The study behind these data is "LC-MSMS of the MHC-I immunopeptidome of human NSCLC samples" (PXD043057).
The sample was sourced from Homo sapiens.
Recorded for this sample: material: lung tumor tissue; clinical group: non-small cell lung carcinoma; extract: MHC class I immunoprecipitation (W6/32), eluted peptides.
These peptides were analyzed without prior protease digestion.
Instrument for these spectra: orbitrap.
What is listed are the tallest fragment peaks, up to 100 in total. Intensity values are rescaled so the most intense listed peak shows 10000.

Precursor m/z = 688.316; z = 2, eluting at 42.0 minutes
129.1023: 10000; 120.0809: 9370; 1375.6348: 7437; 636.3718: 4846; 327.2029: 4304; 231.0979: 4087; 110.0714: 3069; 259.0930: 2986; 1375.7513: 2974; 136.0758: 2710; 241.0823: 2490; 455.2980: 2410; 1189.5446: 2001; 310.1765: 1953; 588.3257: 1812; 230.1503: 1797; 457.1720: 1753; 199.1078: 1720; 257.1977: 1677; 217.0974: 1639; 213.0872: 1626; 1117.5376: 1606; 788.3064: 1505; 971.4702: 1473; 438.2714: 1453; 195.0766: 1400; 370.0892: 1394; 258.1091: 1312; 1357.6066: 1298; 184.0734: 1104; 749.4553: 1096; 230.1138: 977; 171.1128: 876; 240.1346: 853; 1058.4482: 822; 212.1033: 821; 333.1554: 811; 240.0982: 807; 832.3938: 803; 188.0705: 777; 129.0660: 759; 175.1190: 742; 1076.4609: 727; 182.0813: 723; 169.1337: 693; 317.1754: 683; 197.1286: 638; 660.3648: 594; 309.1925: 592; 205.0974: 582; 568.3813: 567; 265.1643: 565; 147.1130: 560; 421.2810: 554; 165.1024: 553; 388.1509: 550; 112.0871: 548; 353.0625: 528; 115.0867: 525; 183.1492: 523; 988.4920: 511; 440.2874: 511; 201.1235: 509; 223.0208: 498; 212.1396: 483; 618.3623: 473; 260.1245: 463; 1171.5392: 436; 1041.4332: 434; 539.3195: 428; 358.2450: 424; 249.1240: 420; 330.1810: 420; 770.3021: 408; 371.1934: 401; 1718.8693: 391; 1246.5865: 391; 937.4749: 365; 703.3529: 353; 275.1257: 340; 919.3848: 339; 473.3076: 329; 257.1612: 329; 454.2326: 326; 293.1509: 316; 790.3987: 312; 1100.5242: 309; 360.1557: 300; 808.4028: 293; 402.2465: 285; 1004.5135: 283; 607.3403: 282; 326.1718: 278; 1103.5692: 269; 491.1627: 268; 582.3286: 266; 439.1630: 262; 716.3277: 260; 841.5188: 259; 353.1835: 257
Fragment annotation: 112.09 [Imm-R-17], 205.10 [y1], 231.10 [a2], 241.08 [b2-18], 259.09 [b2], 588.33 [y4], 703.35 [y5], 770.30 [b6-18], 788.31 [b6], 832.39 [y6], 971.47 [y7-17], 988.49 [y7], 1041.43 [b8-17], 1058.45 [b8], 1100.52 [y8-17], 1117.54 [y8], 1171.54 [b9], 1246.59 [y9]
Best candidate: EEEREDNRLW
ID confidence: 0.99
Runners-up: -
Explained intensity: 18%
Backbone bonds with an ion: 8 of 9
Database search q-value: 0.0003
Residues whose order the peaks leave open: N7-R8